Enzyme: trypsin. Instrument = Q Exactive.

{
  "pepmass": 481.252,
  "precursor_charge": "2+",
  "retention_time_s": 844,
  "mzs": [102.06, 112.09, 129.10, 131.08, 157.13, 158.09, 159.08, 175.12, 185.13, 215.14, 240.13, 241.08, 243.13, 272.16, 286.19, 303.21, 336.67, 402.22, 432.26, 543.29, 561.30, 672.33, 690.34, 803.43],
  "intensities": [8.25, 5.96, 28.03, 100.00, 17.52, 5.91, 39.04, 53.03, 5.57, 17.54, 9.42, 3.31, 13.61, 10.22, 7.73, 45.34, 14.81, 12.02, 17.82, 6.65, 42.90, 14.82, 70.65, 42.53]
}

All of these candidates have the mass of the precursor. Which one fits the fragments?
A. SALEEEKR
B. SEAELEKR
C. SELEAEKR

A - SALEEEKR. Count of matched b and y ions: 9 for A, 3 for B and 3 for C.

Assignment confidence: 99%
Matched peaks: imm(E) (102.06), imm(R-NH3) (112.09), a(2) (131.08), int(AL-CO) (157.13), y(1)-NH3 (158.09), b(2) (159.08), y(1) (175.12), int(AL) (185.13), int(LE-CO) (215.14), int(LE) (243.13), b(3) (272.16), y(2)-NH3 (286.19), y(2) (303.21), y(5)-H2O²⁺ (336.67), y(6)²⁺ (402.22), y(3) (432.26), y(4)-H2O (543.29), y(4) (561.30), y(5)-H2O (672.33), y(5) (690.34), y(6) (803.43)